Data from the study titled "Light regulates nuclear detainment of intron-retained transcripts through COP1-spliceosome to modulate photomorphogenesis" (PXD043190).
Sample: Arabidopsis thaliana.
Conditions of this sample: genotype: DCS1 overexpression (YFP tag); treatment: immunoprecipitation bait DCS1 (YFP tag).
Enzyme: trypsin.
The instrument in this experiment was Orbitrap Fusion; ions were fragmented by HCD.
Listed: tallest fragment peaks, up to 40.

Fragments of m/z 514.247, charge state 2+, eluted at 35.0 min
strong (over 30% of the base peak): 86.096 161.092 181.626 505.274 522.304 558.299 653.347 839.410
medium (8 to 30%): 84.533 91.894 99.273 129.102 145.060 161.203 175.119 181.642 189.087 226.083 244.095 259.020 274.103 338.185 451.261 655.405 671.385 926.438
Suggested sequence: TSGEMAIYR (99%)
PTMs: none
Monoisotopic mass: 1026.4804 Da
Intensity explained: 64%
Bonds covered: 7 of 8
Measured neutral mass: 1026.479 Da
Specificity: one end was not made by the enzyme
Stretches of unproven order: G3-E4
Assignments: [(86.096, "Imm-L/I"), (145.060, "int. SG"), (161.092, "a2+"), (175.119, "y1+"), (189.087, "b2+"), (274.103, "int. SGE"), (338.185, "y2+"), (451.261, "y3+"), (505.274, "y4-NH3+"), (522.304, "y4+"), (653.347, "y5+"), (839.410, "y7+"), (926.438, "y8+")]